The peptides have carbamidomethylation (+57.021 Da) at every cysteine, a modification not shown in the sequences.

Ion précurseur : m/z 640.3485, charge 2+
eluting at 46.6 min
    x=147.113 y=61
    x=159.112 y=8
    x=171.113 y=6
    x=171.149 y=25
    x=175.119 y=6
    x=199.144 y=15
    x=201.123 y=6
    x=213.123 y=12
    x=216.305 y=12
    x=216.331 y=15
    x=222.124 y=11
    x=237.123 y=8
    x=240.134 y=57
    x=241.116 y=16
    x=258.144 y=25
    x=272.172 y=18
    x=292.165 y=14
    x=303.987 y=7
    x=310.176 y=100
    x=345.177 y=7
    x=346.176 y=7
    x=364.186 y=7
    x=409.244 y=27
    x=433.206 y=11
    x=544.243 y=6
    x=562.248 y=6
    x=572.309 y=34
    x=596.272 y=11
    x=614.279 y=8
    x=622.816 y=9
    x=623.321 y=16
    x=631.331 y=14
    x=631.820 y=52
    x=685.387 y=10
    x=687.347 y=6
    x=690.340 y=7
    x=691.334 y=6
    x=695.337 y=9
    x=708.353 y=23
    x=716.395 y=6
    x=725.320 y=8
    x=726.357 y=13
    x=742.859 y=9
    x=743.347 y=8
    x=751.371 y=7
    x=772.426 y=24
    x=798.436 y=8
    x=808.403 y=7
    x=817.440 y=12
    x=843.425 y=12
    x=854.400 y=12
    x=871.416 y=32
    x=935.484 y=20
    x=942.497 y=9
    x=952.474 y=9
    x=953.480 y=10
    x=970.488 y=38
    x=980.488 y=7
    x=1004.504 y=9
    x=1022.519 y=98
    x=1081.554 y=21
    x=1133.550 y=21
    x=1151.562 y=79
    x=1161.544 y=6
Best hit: VVTYTVDQLNK (probable)
Modifications: none
Chemical formula: C57H94N14O19
Monoisotopic mass: 1278.6820 Da
Precursor error: +0.4 ppm
Intensity explained: 12%
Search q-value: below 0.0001
Protein: Endothelial protein C receptor (PROCR, Q28105)
Position in protein: 162-172
Taxon: Bos taurus
Neutral mass: 1278.682 Da
Order taken from the database: T3-Y4, V6-N10
Interpreted peaks:
y1 147.11
a2 171.15
b2 199.14
y6 716.40
y7 817.44
y9 1081.55
Likely co-fragmented peptide: KESYSIYVYK, 2+, precursor 640.33. Ions: b2 258.14, y2 310.18, b3 345.18, y3 409.24, y4 572.31, y5 685.39, b6 708.35, y6 772.43, b7 871.42, y7 935.48, b8 970.49, y8 1022.52, b9 1133.55, y9 1151.56

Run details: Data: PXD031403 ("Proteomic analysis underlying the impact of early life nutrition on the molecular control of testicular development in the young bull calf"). Taxon: Bos taurus. Proteolysis: trypsin. Acquired on Q Exactive with HCD.